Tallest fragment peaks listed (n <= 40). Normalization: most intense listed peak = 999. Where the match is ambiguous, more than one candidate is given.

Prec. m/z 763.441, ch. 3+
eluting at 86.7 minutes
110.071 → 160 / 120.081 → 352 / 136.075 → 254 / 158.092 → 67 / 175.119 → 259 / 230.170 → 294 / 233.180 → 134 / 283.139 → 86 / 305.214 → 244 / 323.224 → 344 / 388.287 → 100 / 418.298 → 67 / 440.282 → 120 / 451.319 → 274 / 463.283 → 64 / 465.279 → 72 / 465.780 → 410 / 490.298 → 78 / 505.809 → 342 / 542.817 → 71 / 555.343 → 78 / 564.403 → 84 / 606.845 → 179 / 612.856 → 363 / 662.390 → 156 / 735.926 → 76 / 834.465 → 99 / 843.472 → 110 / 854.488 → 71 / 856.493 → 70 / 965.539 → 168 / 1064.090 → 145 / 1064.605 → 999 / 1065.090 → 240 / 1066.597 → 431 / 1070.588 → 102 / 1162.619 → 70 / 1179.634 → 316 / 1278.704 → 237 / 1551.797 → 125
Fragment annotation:
y1: 175.12
y4: 490.30
y8: 965.54
y9: 1064.61
y10: 1179.63
y11: 1278.70
y14: 1551.80
b4(2+): 505.81
b5(2+): 555.34
b6(2+): 612.86
b7(2+): 662.39
b8(2+): 735.93
b10(2+): 843.47
y1-NH3: 158.09
b10-H2O(2+): 834.47
immonium F: 120.08
whole tag: 305.21
Sequences that fit:
- [+304.2071]-K[+304.2071]GTDVN[+0.9840]VFNTILTTR [firm]
Formula: C89[13C]14H172N22[15N]4O31
Intensity explained: 51%
From protein: Annexin A1 (ANXA1, P04083)
Residues: 214-228
Taxon: Homo sapiens
Neutral mass: 2287.301 Da
Order not shown by the fragments: G2-D4, N9-T10, L12-T14

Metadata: The specimen is from Homo sapiens. The digesting enzyme was trypsin. Instrument: Orbitrap Exploris 480, HCD.